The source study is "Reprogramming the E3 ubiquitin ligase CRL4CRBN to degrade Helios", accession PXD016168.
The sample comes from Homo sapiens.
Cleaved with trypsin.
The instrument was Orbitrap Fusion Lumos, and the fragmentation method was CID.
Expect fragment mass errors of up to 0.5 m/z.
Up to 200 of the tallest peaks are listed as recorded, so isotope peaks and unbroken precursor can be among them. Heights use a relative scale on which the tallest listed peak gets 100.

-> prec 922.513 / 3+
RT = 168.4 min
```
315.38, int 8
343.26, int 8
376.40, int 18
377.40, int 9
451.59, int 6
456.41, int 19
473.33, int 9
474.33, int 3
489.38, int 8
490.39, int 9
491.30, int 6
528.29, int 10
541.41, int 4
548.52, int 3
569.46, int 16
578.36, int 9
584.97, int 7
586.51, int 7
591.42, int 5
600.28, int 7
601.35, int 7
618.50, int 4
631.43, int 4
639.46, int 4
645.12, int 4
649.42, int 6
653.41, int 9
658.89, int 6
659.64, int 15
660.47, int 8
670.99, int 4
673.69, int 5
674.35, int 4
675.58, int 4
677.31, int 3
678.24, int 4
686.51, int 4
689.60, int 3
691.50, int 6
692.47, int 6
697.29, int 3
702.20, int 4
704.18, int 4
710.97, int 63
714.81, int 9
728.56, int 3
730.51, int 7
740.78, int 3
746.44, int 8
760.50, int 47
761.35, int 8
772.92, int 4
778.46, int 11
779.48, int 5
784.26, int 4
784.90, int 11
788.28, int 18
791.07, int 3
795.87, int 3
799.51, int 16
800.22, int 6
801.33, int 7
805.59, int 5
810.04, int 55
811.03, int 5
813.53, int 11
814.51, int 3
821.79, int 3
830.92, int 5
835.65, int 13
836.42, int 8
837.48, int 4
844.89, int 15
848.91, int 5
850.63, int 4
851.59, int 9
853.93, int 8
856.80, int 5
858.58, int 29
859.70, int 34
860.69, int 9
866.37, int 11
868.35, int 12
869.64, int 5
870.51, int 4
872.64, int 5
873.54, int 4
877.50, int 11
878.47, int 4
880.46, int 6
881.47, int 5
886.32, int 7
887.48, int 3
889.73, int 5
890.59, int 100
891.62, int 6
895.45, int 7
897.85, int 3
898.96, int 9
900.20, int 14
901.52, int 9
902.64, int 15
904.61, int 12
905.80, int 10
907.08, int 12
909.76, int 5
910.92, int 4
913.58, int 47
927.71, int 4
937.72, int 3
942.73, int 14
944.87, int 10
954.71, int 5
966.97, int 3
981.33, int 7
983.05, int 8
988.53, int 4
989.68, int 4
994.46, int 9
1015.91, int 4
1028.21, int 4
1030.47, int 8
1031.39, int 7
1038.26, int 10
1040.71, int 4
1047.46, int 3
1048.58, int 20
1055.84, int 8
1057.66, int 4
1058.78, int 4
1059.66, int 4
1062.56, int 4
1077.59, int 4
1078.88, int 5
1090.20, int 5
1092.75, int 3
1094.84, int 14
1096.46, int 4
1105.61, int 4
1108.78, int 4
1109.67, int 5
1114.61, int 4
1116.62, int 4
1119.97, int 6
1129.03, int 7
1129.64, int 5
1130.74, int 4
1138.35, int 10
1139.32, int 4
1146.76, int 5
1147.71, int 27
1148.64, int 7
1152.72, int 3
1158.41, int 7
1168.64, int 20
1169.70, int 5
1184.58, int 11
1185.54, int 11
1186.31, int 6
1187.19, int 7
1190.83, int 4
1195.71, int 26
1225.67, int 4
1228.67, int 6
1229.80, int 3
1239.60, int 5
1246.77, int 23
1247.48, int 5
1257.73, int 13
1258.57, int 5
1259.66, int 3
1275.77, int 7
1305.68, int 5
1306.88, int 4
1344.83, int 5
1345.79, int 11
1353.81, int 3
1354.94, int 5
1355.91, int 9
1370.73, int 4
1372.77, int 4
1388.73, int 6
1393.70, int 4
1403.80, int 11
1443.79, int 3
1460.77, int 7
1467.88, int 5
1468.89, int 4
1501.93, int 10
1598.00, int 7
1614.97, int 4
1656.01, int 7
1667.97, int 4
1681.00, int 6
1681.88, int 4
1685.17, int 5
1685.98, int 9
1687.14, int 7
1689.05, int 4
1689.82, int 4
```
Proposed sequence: [TMT6plex]-AATQLVNQLHDVVVENNLSDK[TMT6plex]
Conf.: near certain, 99%
Modified residues: a TMT 6/10/11-plex tag on the N-terminus and a TMT 6/10/11-plex tag on K21
Calculated mass: 2764.5125 Da
Cleavages seen: 13 of 20
Cleavage: one end was not made by the enzyme
Residues the ladder does not order: A1-T3, Q4-V6, Q8-L9, E15-N16, S19-D20
Annotated peaks:
376.40	y1
473.33	b3
578.36	y3
653.41	b10++
691.50	y4
710.97	b11++
760.50	b12++
799.51	y12++
805.59	y5
810.04	b13++
813.53	b6
814.51	b6 M+1
859.70	b14++
901.52	y6-H2O
927.71	b7
1038.26	b17++
1048.58	y7
1094.84	b18++
1138.35	b19++ or y18-H2O++
1147.71	y8
1148.64	y8 M+1
1168.64	b9
1169.70	b9 M+1
1195.71	b20++
1246.77	y9
1345.79	y10
1403.80	b11-NH3
1460.77	y11
1501.93	b12-H2O
1598.00	y12